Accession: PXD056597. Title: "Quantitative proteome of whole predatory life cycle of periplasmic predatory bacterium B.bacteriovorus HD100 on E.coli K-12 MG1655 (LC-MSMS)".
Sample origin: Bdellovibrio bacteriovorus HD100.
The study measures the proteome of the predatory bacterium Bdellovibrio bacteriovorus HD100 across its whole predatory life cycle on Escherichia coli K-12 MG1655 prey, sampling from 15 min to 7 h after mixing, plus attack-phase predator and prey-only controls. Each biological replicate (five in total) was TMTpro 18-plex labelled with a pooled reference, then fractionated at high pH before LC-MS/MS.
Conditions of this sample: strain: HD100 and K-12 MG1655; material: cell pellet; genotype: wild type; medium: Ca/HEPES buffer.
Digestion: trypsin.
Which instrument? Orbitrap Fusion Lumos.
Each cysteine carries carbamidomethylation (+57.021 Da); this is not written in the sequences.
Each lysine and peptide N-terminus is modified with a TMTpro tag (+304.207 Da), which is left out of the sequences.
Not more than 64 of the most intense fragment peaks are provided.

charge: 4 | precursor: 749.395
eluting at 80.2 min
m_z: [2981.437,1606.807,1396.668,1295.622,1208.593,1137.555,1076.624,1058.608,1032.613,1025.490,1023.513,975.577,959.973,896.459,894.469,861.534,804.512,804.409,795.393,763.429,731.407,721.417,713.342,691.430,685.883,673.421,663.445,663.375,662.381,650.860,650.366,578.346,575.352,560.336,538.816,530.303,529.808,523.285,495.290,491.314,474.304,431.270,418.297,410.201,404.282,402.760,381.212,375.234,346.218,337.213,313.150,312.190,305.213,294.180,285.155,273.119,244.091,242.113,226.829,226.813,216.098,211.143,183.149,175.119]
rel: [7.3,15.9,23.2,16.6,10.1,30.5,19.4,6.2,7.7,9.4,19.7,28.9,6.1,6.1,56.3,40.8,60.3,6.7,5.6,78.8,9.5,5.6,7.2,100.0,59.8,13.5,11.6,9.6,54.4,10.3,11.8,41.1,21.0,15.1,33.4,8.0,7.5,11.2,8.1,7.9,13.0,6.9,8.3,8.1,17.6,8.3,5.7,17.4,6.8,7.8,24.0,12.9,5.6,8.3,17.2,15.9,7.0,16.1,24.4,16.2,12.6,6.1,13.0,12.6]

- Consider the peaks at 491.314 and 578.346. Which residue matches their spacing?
  Here the gap is 87.032, a match for serine (S) with its residue mass of 87.032.

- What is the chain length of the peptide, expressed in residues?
  Its length is 27 residues.

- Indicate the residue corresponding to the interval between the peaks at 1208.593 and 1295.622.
  The two peaks differ by 87.029; this matches serine (S), residue mass 87.032.

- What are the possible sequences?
    VSSLLGNTPSGAPITSANEMTSTVTVR: secure

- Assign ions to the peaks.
  * 175.12 = y1
* 183.15 = PI-CO internal
* 211.14 = PI internal
* 216.10 = NT internal
* 242.11 = PSG internal
* 244.09 = NE internal
* 273.12 = GNT internal
* 285.16 = LGN internal
* 294.18 = PIT-H2O internal
* 305.21 = whole tag
* 312.19 = PIT internal
* 313.15 = NTP internal
* 375.23 = y3
* 404.28 = b1
* 410.20 = PSGAP internal
* 474.30 = y4
* 491.31 = b2
* 523.29 = PSGAPI internal
* 560.34 = b3-H2O
* 575.35 = y5
* 578.35 = b3
* 662.38 = y6
* 673.42 = b4-H2O
* 691.43 = b4
* 763.43 = y7
* 795.39 = y15-NH3^2
* 804.51 = b5
* 861.53 = b6
* 894.47 = y8
* 959.97 = y19^2
* 975.58 = b7
* 1023.51 = y9
* 1058.61 = b8-H2O
* 1076.62 = b8
* 1137.56 = y10
* 1208.59 = y11
* 1295.62 = y12
* 1396.67 = y13
* 1606.81 = y15

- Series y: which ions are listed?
  y1, y3, y4, y5, y6, y7, y8, y9, y10, y11, y12, y13, y15 and y19.

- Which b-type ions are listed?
  b1, b2, b3, b4, b5, b6, b7 and b8.

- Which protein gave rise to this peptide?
  Putative pilus assembly transmembrane protein (PilQ, Q6MRH2), residues 411 to 437.

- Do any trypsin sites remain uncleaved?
  None.